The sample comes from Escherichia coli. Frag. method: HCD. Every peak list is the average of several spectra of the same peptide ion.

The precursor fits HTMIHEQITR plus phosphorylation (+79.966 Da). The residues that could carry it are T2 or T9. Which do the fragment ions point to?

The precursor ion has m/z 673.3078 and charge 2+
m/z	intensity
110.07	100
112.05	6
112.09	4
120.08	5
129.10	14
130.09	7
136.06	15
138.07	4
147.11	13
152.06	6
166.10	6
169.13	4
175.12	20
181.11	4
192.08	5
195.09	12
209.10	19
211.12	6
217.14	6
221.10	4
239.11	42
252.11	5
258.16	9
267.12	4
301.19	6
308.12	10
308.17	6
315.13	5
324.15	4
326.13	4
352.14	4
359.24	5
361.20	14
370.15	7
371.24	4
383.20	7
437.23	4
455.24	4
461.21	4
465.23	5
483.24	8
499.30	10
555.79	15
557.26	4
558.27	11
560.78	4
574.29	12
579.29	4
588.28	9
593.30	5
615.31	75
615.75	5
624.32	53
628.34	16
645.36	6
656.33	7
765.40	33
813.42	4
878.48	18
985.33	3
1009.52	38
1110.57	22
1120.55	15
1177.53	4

The peptide is HTMIHEQIT(+79.97)R; the site is T9. ion(s): b2 at 239.11, b3 at 370.15 and b4 at 483.24 | fits: T9 | does not fit: T2.

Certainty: firm
Assigned peaks:
* 110.07 = imm H
* 624.32 = precursor-H3PO4++
* 239.11 = b2
* 1009.52 = y8-H3PO4
* 765.40 = y6-H3PO4
* 1110.57 = y9-H3PO4
* 175.12 = y1
* 878.48 = y7-H3PO4
* 628.34 = y5-H3PO4
* 555.79 = y9-H3PO4++
* 499.30 = y4-H3PO4
* 258.16 = y2-H3PO4
* 483.24 = b4
* 370.15 = b3
* 383.20 = y6-H3PO4++
* 211.12 = a2
* 465.23 = b4-H2O
* 352.14 = b3-H2O
* 579.29 = y4-H2O
* 371.24 = y3-H3PO4
* 221.10 = b2-H2O
* 455.24 = a4
* 112.09 = imm R-NH3